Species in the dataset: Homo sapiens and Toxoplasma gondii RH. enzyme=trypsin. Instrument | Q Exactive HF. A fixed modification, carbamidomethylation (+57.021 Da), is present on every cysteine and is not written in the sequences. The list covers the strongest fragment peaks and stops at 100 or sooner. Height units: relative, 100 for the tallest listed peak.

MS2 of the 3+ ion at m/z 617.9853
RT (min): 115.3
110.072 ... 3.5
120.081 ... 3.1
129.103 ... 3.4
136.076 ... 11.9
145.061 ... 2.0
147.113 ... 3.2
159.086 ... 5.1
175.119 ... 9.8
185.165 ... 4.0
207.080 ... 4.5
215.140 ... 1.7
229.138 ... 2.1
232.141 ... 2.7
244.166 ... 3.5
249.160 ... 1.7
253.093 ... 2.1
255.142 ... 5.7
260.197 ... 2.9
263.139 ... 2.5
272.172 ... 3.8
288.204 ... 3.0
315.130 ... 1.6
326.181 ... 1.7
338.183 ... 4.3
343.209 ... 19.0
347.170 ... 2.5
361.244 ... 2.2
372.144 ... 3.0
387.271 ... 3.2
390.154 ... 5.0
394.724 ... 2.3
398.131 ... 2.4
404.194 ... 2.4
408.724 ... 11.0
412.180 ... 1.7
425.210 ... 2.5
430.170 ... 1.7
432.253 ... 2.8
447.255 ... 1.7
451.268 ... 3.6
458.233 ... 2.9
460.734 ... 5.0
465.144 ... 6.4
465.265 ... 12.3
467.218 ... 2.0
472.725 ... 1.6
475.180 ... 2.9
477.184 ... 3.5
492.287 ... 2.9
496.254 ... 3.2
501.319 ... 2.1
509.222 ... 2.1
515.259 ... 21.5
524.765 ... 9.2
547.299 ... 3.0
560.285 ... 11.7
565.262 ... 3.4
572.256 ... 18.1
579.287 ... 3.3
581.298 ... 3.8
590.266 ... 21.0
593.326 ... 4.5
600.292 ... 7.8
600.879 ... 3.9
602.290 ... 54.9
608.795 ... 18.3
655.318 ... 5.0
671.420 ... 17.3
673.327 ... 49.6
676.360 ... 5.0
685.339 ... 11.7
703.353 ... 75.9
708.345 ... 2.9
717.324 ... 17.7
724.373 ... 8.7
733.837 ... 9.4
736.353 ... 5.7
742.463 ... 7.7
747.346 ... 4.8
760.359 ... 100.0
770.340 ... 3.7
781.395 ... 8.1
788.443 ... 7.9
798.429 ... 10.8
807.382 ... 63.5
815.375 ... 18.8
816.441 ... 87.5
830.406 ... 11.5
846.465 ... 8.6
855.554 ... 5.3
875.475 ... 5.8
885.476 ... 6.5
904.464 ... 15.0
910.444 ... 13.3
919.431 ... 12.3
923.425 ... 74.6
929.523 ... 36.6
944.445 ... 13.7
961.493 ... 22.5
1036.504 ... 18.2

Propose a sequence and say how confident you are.
DHHSLLLLYSASGDAPR
Reliability: very high, 99%
Alternatives: none found

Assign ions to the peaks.
760.359 y8, 816.441 b7, 703.353 b6, 923.425 y9, 602.290 y6, 673.327 y7, 929.523 b8, 515.259 y5, 590.266 b5, 343.209 y3, 1036.504 y10, 572.256 b5-H2O, 465.265 b8(2+), 136.076 imm Y, 685.339 b6-H2O, 830.406 b16-H2O(2+), 408.724 b7(2+), 798.429 b7-H2O, 175.119 y1, 788.443 a7, 255.142 y2-NH3, 655.318 y7-H2O, 390.154 b3, 338.183 int. HSL, 272.172 y2, 451.268 int. HSLL, 110.072 imm H, 477.184 b4, 372.144 b3-H2O, 458.233 y4, 253.093 b2, 145.061 int. SG, 326.181 y3-NH3